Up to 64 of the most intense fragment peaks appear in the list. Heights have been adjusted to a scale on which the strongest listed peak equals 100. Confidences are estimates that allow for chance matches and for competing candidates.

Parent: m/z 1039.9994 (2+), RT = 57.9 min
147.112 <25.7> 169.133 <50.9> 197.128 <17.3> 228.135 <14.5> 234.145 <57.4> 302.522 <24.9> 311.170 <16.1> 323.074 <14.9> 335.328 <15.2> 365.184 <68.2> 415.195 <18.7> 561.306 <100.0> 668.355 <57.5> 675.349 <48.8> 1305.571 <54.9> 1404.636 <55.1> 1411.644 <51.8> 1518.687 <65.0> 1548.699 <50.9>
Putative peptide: LNFGVHSEEYEVNPVMSK
Reliability: firm, 99%
Molecular formula: C92H139N23O30S
Monoisotopic mass: 2077.9779 Da
Intensity explained: 93%
Bonds covered: 9 of 17
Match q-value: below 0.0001
Neutral mass: 2077.984 Da
Marked peaks: 147.112 is y1, 169.133 is internal PV-CO, 197.128 is internal PV, 228.135 is b2, 234.145 is y2, 311.170 is internal VNP, 365.184 is y3, 415.195 is b4-NH3, 561.306 is y5, 668.355 is b6, 675.349 is y6, 1305.571 is b11, 1404.636 is b12, 1411.644 is y12, 1518.687 is b13, 1548.699 is y13

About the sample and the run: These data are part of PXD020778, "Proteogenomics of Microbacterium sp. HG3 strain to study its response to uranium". The specimen is from Microbacterium sp. Recorded for this sample: strain: HG3. Proteins were cut into peptides with trypsin. MS/MS acquired on Q Exactive HF.